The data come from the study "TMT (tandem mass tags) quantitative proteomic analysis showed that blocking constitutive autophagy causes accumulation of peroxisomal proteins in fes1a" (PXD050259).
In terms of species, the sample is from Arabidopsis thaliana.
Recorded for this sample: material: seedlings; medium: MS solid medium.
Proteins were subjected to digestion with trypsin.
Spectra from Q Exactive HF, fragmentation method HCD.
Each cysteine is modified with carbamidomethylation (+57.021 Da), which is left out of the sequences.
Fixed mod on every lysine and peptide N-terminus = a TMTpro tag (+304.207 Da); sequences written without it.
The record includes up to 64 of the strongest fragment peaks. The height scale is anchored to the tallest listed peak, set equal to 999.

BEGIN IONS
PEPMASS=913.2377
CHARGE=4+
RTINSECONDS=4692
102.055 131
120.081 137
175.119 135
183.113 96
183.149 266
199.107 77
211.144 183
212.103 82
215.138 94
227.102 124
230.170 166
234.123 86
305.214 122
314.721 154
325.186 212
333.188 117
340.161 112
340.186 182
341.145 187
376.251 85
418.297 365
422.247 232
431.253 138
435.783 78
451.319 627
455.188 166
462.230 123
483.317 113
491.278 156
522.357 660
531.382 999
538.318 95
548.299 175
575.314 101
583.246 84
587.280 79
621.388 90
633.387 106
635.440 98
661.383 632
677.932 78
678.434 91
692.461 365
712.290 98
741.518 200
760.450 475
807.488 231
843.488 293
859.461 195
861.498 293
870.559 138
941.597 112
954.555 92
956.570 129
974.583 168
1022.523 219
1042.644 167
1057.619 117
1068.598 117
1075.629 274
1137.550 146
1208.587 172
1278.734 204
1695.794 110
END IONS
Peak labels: 451.319 -> y1 +K, 522.357 -> y2 +A, 635.440 -> y3 +L, 692.461 -> y4 +G, 376.251 -> b1 +A, 491.278 -> b2 +D, 548.299 -> b3 +G, 661.383 -> b4 +L, 760.450 -> b5 +V, 861.498 -> b6 +T, 974.583 -> b7 +L, 1075.629 -> b8 +T, 843.488 -> b6-18, 956.570 -> b7-18, 1057.619 -> b8-18, 633.387 -> a4, 325.186 -> int. PIN, 340.161 -> int. PNQ, 455.188 -> int. PNQD, 583.246 -> int. PNQDQ, 712.290 -> int. PNQDQE, 102.055 -> imm E, 120.081 -> imm F, 305.214 -> intact tag
Best candidate: ADGLVTLTPNQDQEASSEVLPINFNGLAK
Chance of being right: 90%
Alternative assignments: none
Calculated mass: 3648.9496 Da
Error: -7.6 ppm
Intensity explained: 46%
Bonds covered: 12 of 28
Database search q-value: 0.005
Measured neutral mass: 3648.922 Da